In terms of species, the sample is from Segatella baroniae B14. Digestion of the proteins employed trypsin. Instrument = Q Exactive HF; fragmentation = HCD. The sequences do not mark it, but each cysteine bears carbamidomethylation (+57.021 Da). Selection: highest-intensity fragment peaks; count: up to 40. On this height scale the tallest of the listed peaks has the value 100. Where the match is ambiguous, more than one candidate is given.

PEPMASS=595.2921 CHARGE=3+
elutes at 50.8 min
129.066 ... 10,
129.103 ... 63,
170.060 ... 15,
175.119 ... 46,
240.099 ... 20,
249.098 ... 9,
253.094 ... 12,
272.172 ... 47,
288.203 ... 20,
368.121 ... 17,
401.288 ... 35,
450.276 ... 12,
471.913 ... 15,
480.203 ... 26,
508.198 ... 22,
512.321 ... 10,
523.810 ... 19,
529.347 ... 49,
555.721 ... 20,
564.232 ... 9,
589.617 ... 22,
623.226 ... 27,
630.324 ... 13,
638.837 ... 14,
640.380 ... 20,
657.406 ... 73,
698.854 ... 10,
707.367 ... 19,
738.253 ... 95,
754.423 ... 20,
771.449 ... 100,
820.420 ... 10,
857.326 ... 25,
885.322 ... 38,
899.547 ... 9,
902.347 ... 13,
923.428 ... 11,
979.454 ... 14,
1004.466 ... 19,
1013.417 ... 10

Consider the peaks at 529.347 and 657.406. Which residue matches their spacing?
The gap amounts to 128.059; the matching residue is glutamine (Q) at residue mass 128.059.

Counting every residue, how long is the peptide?
The peptide is 14 residues long.

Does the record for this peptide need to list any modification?
Yes, it is modified: cyclisation to pyroglutamate on the N-terminus.

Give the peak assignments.
ion	m/z
y1 +R	175.119
y2 +I	288.203
y3 +L	401.288
y4 +Q	529.347
y5 +Q	657.406
y6 +N	771.449
y7 +K	899.547
y7++	450.276
y8++ +F	523.810
y10++ +DD	638.837
y11++ +H	707.367
y11+++	471.913
b2 +[-17.0265]-QQ	240.099
b4 +MH	508.198
b5 +D	623.226
b6 +D	738.253
b7 +F	885.322
b8 +K	1013.417
b9++ +N	564.232
y4-NH3	512.321
y5-NH3	640.380
y6-NH3	754.423
y10-NH3++	630.324
y11-NH3++	698.854
b9-NH3++	555.721
a4	480.203
a7	857.326
parent-NH3+++	589.617
HD internal	253.094
HDD internal	368.121

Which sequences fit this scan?
[-17.0265]-QQMHDDFKNQQLIR
Match probability: 0.99